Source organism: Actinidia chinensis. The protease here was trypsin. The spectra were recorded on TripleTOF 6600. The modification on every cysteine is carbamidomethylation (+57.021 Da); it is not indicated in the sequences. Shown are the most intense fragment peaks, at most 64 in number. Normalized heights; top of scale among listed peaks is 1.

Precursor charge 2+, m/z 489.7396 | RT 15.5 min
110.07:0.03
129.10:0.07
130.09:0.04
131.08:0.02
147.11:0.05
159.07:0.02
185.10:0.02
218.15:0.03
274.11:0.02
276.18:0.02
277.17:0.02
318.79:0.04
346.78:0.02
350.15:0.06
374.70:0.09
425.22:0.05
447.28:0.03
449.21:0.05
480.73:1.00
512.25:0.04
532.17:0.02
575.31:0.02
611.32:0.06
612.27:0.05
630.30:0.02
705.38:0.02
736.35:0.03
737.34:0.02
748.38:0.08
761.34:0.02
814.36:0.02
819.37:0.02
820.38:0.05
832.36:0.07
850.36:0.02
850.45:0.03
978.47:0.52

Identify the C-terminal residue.
That is lysine (K).

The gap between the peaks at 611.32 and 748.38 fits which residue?
Gap 137.06: histidine (H), residue mass 137.06.

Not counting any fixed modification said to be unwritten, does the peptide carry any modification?
Modifications to report: none.

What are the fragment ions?
mz,ion
110.07,imm. H
129.10,y1-H2O
130.09,y1-NH3
147.11,y1
218.15,y2
350.15,b3-H2O
374.70,y6(2+)
425.22,y7(2+)
449.21,b4-H2O
480.73,prec-H2O(2+)
512.25,y4
611.32,y5
612.27,b5-H2O
630.30,b5
748.38,y6
761.34,b6
814.36,b7-H2O
832.36,b7
978.47,prec

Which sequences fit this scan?
ETHVYMAK - firm